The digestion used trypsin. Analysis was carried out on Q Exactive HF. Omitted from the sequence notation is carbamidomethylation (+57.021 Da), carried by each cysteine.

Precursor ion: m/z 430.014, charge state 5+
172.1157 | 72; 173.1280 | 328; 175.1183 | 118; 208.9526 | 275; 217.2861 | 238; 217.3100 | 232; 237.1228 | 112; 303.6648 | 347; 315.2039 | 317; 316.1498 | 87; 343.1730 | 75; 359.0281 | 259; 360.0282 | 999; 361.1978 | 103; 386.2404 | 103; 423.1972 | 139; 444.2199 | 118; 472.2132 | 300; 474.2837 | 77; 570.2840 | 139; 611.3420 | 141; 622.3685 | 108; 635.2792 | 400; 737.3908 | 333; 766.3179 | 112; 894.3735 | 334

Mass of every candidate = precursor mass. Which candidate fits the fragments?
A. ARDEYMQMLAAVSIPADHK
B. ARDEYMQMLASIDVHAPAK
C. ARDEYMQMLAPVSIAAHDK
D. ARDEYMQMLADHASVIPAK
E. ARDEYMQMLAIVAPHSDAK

(B)
Counting the matched b and y ions gives 5 for A, 9 for B, 5 for C, 6 for D and 5 for E.

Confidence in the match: almost certain
Matched peaks:
| m/z | ion |
|---|---|
| 315.2039 | y(3) |
| 316.1498 | int SID |
| 343.1730 | b(3) |
| 386.2404 | y(4) |
| 423.1972 | int DVHA |
| 444.2199 | a(4) |
| 472.2132 | b(4) |
| 622.3685 | y(6) |
| 635.2792 | b(5) |
| 737.3908 | y(7) |
| 766.3179 | b(6) |
| 894.3735 | b(7) |